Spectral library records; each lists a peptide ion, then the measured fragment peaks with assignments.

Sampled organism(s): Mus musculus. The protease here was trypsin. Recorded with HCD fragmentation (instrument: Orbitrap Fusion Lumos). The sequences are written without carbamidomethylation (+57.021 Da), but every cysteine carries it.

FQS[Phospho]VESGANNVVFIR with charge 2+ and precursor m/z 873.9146
```text
1) 155.08 : 8.1
2) 157.10 : 10.1
3) 165.10 : 21.9
4) 169.10 : 14.6
5) 171.08 : 7.4
6) 175.12 : 35.1 "y1"
7) 178.23 : 21.3
8) 185.09 : 9.0
9) 198.09 : 11.9
10) 199.11 : 8.1
11) 226.12 : 11.4
12) 233.85 : 7.5
13) 238.12 : 7.4
14) 240.13 : 14.8
15) 242.08 : 9.5
16) 252.14 : 12.0
17) 259.11 : 21.5 "b2-NH3"
18) 276.13 : 34.4 "b2"
19) 284.12 : 10.1
20) 288.20 : 12.6 "y2"
21) 325.15 : 8.0
22) 328.13 : 14.7
23) 345.16 : 63.8 "b3-H3PO4"
24) 348.07 : 9.3
25) 428.04 : 9.9
26) 435.27 : 35.9 "y3"
27) 444.23 : 17.9 "b4-H3PO4"
28) 485.33 : 8.0
29) 500.27 : 9.2
30) 534.34 : 27.1 "y4"
31) 570.90 : 8.9
32) 616.32 : 8.7
33) 633.41 : 10.8 "y5"
34) 807.42 : 10.4
35) 861.49 : 22.5 "y7"
36) 932.53 : 13.6 "y8"
37) 980.48 : 10.4
38) 989.55 : 52.7 "y9"
39) 1044.55 : 11.6
40) 1076.58 : 100.0 "y10"
41) 1187.61 : 16.0 "y11-H2O"
42) 1188.56 : 11.8
43) 1205.62 : 87.6 "y11"
44) 1304.69 : 31.0 "y12"
45) 1305.71 : 10.5
46) 1373.71 : 45.2 "y13-H3PO4"
```
Confidence in the match: 99%

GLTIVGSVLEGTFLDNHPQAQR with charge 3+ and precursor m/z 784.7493
```text
1) 167.08 : 14.1
2) 169.13 : 12.1
3) 171.11 : 16.9 "b2"
4) 175.12 : 34.0 "y1"
5) 178.24 : 15.4
6) 185.16 : 15.0 "int IV-CO"
7) 187.14 : 34.4 "int LT-CO"
8) 195.11 : 10.0
9) 197.13 : 11.3 "int LT-H2O"
10) 200.14 : 8.9
11) 201.12 : 11.4
12) 212.10 : 44.3
13) 213.16 : 12.1 "int IV"
14) 215.14 : 22.5 "int LT"
15) 226.12 : 37.2 "int PQ"
16) 227.10 : 10.4
17) 243.13 : 15.9 "int LE"
18) 244.13 : 17.2 "int VGS"
19) 254.15 : 75.9 "b3-H2O"
20) 272.13 : 12.5
21) 272.16 : 62.5 "b3"
22) 282.18 : 9.8
23) 297.16 : 9.3 "int PQA"
24) 325.19 : 32.8
25) 339.24 : 18.1
26) 353.22 : 13.1
27) 367.23 : 42.4 "b4-H2O"
28) 385.25 : 17.1 "b4"
29) 466.30 : 9.0 "b5-H2O"
30) 599.33 : 100.0 "y5"
31) 627.30 : 8.9
32) 660.33 : 9.8
33) 692.34 : 20.0 "y12++"
34) 692.85 : 26.2
35) 709.88 : 15.5
36) 736.39 : 32.8 "y6"
37) 737.37 : 9.1
38) 748.35 : 12.1 "y13-NH3++"
39) 756.87 : 16.3 "y13++"
40) 757.36 : 11.2
41) 808.43 : 9.0
42) 813.40 : 22.4 "y14++"
43) 831.44 : 16.2
44) 850.43 : 40.5 "y7"
45) 852.42 : 9.9
46) 863.43 : 11.3
47) 907.46 : 9.4
48) 934.96 : 28.9 "y17++"
49) 935.46 : 53.7 "y17++ isotope"
50) 965.46 : 29.4 "y8"
51) 975.99 : 11.5 "y18-NH3++"
52) 984.49 : 24.0 "y18++"
53) 1062.53 : 10.5
54) 1078.54 : 33.0 "y9"
55) 1131.58 : 13.7
56) 1132.59 : 18.2
57) 1225.60 : 20.5 "y10"
58) 1244.66 : 10.6
59) 1327.68 : 13.1
60) 1383.67 : 38.7 "y12"
61) 1384.68 : 40.0 "y12 isotope"
62) 1495.71 : 11.2 "y13-NH3"
63) 1512.72 : 23.8 "y13"
64) 1626.83 : 13.7
```
Confidence in the match: 99%